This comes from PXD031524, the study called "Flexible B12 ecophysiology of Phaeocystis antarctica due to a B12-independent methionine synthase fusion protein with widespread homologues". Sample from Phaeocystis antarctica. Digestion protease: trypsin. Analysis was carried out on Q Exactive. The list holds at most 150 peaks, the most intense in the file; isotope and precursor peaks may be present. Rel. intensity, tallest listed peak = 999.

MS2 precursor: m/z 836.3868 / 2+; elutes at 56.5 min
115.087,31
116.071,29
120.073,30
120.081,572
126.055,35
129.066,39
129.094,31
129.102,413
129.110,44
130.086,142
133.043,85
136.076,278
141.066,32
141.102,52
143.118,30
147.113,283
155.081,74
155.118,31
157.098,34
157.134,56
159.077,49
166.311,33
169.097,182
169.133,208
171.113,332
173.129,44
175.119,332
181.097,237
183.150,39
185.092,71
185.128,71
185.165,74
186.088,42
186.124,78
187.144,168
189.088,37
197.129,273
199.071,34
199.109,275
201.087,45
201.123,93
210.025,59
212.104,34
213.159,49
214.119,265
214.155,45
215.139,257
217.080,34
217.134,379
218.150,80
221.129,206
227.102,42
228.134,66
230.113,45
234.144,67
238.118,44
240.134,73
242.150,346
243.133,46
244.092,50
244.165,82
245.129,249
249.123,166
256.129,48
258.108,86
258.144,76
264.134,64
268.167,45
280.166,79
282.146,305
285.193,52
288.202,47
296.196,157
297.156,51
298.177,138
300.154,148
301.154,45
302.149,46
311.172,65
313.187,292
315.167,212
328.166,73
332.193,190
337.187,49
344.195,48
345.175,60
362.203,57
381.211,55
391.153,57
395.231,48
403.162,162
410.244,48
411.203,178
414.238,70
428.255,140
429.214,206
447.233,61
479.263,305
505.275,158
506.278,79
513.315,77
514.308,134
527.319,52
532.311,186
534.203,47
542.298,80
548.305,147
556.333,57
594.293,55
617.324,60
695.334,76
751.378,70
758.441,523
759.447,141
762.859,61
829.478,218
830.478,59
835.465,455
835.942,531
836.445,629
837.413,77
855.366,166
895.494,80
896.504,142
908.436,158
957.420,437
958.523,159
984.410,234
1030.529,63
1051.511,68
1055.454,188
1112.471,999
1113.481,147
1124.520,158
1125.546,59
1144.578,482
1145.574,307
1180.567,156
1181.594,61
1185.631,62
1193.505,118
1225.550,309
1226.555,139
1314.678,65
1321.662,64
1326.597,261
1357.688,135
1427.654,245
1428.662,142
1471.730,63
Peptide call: FPTTIGAEC[Carbamidomethyl]TDFNAK
Assignment confidence: confident
Elemental formula: C73H110N18O25S
Precursor mass error: -1.2 ppm
Share of listed intensity explained: 36%
Bonds covered: 14 of 14
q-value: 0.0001
From protein: Nodulation protein E (PANT1444_LOCUS14567, A0A7S0HRJ1)
Location: 89-103
Taxon: Phaeocystis antarctica
Peak assignments: 147.11: y1; 218.15: y2; 332.19: y3; 479.26: y4; 594.29: y5; 695.33: y6; 855.37: y7; 984.41: y8; 1055.45: y9; 1112.47: y10; 1225.55: y11; 1326.60: y12; 1427.65: y13; 762.86: y14^2; 245.13: b2; 447.23: b4; 617.32: b6; 1193.51: b11; 129.10: y1-H2O; 130.09: y1-NH3; 201.12: y2-NH3; 315.17: y3-NH3; 328.17: b3-H2O; 429.21: b4-H2O; 542.30: b5-H2O; 217.13: a2; 242.15: int. IGA; 258.11: int. GAE; 282.15: int. PTT-H2O; 300.15: int. PTT; 120.08: immonium F; 133.04: immonium C(cam); 301.15: int. PTT+i; 1113.48: y10+i; 1226.56: y11+i; 1428.66: y13+i